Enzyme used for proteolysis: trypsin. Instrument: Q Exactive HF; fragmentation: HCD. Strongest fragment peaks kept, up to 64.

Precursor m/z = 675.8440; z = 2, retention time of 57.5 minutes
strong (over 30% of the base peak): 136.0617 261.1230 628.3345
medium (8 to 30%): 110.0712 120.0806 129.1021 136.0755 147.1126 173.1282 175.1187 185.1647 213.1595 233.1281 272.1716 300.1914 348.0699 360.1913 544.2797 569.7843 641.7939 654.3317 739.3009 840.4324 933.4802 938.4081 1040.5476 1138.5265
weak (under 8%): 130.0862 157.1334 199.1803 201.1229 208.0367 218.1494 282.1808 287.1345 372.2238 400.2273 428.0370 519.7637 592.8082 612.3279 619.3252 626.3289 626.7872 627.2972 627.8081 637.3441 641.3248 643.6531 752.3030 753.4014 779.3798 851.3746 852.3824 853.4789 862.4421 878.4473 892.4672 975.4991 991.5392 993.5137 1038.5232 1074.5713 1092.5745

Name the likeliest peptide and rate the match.
1) LVSLSVNS[Phospho]AGAPR | 99%

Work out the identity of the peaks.
175.1187: y1 | 185.1647: a2 | 213.1595: b2 | 272.1716: y2 | 282.1808: b3-H2O | 300.1914: b3 | 400.2273: y4 | 654.3317: y7-H3PO4 | 752.3030: y7 | 753.4014: y8-H3PO4 | 840.4324: y9-H3PO4 | 851.3746: y8 | 852.3824: y8+i | 853.4789: b9-H3PO4 | 938.4081: y9 | 1040.5476: y11-H3PO4 | 1138.5265: y11